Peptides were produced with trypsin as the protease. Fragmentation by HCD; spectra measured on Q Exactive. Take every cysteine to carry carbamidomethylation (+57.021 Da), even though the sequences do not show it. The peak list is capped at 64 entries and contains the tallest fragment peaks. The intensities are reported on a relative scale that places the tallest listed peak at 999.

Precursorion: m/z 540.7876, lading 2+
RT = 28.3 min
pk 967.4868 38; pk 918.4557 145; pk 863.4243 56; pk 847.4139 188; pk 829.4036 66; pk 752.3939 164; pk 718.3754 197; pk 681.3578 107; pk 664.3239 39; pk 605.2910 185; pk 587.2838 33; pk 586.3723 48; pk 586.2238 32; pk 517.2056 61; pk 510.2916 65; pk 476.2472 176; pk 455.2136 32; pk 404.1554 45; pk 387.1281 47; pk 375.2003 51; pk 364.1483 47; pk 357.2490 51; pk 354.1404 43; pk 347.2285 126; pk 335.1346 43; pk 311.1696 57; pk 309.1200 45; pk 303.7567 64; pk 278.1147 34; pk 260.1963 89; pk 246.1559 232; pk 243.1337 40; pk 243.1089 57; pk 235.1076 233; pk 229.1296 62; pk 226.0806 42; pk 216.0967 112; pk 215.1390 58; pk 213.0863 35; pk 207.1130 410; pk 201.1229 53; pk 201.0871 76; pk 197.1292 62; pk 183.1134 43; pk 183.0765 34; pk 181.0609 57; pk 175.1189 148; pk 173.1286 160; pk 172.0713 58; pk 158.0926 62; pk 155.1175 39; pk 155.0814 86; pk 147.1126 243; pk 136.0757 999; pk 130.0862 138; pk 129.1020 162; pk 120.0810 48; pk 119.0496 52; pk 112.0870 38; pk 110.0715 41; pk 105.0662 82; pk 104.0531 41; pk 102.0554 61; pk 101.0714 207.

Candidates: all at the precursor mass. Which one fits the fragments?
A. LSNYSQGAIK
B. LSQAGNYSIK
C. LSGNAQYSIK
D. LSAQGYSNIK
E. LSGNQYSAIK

Candidate B, LSQAGNYSIK. Per candidate, the matched b and y ions number 4 for A, 8 for B, 6 for C, 5 for D and 4 for E.

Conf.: high
Peak labels: imm. Q at 101.0714, y(1)-H2O at 129.1020, y(1)-NH3 at 130.0862, imm. Y at 136.0757, y(1) at 147.1126, a(2) at 173.1286, b(2)-H2O at 183.1134, b(2) at 201.1229, internal AGN at 243.1089, y(2) at 260.1963, b(3)-H2O at 311.1696, internal GNY at 335.1346, y(3) at 347.2285, y(4) at 510.2916, y(6)-NH3 at 664.3239, y(6) at 681.3578, y(7) at 752.3939, y(8)-NH3 at 863.4243, y(9) at 967.4868
Probable second peptide in the scan: YAELETEAR, 2+, precursor 541.26. Ions: y(1) at 175.1189, b(2) at 235.1076, y(2) at 246.1559, b(3) at 364.1483, y(3) at 375.2003, y(4) at 476.2472, y(5) at 605.2910, y(6) at 718.3754, y(7) at 847.4139, y(8) at 918.4557